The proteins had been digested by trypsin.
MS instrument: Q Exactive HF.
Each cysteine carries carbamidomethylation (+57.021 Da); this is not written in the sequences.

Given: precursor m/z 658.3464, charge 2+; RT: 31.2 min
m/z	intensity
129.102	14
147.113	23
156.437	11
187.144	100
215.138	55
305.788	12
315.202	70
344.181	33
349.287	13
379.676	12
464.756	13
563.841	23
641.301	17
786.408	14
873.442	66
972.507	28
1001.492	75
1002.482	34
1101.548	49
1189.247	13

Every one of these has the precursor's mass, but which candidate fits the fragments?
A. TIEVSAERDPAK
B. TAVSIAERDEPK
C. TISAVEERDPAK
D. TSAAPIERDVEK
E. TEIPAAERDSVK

A, peptide TIEVSAERDPAK.

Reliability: 99%
Peak assignments: 129.102: y1-18, 147.113: y1, 187.144: a2, 215.138: b2, 315.202: y3, 344.181: b3, 786.408: y7, 873.442: y8, 972.507: y9, 1001.492: b9, 1101.548: y10